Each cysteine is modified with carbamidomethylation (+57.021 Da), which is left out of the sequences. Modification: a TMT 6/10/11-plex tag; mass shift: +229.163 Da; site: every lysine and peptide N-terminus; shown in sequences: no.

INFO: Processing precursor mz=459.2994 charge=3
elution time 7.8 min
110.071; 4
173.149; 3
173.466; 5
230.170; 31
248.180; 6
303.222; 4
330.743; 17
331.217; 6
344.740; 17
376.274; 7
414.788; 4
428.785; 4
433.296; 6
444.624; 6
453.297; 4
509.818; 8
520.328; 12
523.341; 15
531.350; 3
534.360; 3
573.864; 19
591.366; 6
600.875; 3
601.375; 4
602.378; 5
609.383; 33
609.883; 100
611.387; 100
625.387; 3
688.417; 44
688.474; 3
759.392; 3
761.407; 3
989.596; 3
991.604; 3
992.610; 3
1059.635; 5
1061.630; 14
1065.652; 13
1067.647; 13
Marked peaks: 230.170 is tag ion, 303.222 is a1, 331.217 is b1, 344.740 is b2(2+), 376.274 is y1, 428.785 is b4(2+), 433.296 is y2, 453.297 is p-H2O(3+), 520.328 is y3, 523.341 is y6(2+), 591.366 is y4, 688.417 is y5, 688.474 is b2
ID: TKPASGK [firm, 99%]
Modified residues: only the fixed ones; Precursor mass error: -2.9 ppm; Share of listed intensity explained: 29%; Organism: Chaetomium thermophilum; Neutral mass: 1374.876 Da

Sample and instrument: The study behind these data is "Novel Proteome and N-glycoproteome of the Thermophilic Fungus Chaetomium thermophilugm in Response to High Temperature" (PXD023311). Material from Thermochaetoides thermophila was analysed. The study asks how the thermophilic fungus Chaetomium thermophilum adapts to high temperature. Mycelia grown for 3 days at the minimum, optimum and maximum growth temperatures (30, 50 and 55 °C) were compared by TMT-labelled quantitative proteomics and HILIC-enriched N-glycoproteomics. Sample conditions: strain: CGMCC 3.17990; material: mycelium; medium: CCM medium; time: 3 days growth; temperature: 30, 50 and 55 °C mixed in one TMT set; fraction: 5. The digesting enzyme was trypsin. These are HCD spectra acquired on Q Exactive Plus.